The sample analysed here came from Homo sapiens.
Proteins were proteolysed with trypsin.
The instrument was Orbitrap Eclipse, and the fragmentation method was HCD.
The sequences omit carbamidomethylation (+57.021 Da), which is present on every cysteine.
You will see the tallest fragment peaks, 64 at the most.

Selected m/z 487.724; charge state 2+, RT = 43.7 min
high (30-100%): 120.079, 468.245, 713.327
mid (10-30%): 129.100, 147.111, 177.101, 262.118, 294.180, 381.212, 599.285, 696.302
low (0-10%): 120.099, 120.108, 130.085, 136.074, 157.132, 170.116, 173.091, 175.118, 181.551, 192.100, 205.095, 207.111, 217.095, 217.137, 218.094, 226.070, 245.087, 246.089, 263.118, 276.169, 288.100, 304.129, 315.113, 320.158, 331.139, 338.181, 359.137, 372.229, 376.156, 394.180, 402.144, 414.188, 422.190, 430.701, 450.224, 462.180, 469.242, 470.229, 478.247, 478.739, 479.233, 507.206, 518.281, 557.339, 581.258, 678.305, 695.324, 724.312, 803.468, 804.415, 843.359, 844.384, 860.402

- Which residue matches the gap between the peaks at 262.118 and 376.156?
  The match is asparagine (N): gap 114.038, residue mass 114.043.

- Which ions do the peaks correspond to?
  y1: 147.11
y2: 294.18
y3: 381.21
y4: 468.25
y5: 599.29
y6: 713.33
y7: 860.40
y7(2+): 430.70
b3: 262.12
b4: 376.16
b5: 507.21
y1-18: 129.10
y1-17: 130.09
y2-18: 276.17
y6-18: 695.32
y6-17: 696.30
y7-17: 843.36
y7-17(2+): 422.19
b4-17: 359.14
int. GF-28: 177.10
int. GF: 205.10
int. NM-28: 218.09
int. NM: 246.09
imm. F: 120.08

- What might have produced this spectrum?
  GGFNMSSFK
Confidence: 99%

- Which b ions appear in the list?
  b3, b4 and b5.

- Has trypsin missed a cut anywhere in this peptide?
  No missed sites.

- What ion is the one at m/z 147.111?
  The peak at m/z 147.111 is the ion y1, which here means the last residue (K), charge 1+.